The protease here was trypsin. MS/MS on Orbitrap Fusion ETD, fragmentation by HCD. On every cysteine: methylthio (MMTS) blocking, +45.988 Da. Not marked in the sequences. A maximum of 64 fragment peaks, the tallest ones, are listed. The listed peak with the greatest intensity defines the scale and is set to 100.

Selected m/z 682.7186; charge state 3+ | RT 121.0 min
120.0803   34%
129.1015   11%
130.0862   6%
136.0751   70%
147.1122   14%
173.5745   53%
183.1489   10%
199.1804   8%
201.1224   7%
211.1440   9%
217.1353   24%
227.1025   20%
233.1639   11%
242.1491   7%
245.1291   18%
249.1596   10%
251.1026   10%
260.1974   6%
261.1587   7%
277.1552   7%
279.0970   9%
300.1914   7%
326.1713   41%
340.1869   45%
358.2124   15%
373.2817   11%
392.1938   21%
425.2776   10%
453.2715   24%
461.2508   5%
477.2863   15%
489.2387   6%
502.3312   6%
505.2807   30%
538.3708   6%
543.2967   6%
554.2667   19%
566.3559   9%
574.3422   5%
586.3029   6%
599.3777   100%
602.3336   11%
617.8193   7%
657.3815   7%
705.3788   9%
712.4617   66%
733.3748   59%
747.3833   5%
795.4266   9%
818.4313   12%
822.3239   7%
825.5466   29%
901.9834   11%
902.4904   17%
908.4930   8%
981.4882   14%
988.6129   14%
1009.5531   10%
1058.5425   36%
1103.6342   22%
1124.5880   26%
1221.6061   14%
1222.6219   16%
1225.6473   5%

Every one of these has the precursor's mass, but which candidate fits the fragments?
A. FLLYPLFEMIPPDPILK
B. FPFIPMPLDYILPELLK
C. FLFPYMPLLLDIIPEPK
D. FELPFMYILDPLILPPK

Selected: B, FPFIPMPLDYILPELLK.

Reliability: high
Ions assigned: y(5) = 599.3777 | immonium Y = 136.0751 | y(6) = 712.4617 | b(6) = 733.3748 | internal LPE = 340.1869 | internal PLD = 326.1713 | b(9) = 1058.5425 | immonium F = 120.0803 | b(4) = 505.2807 | y(7) = 825.5466 | a(2) = 217.1353 | internal ILPE = 453.2715 | y(9) = 1103.6342 | b(3) = 392.1938 | internal PE = 227.1025 | internal PMPLD = 554.2667 | b(2) = 245.1291 | internal PFI = 358.2124 | a(4) = 477.2863 | y(8) = 988.6129 | b(10) = 1221.6061 | y(1) = 147.1122 | y(3) = 373.2817 | internal FI-CO = 233.1639 | y(1)-H2O = 129.1015 | b(5) = 602.3336 | internal DY-CO = 251.1026 | internal YI-CO = 249.1596 | internal IP-CO = 183.1489 | internal IP = 211.1440 | internal DY = 279.0970 | a(6) = 705.3788 | internal YI = 277.1552 | y(11)++ = 657.3815 | y(5)++ = 300.1914 | internal FI = 261.1587 | internal PLDY = 489.2387 | y(2) = 260.1974 | y(1)-NH3 = 130.0862 | internal PFIPM = 586.3029 | y(4) = 502.3312 | a(5) = 574.3422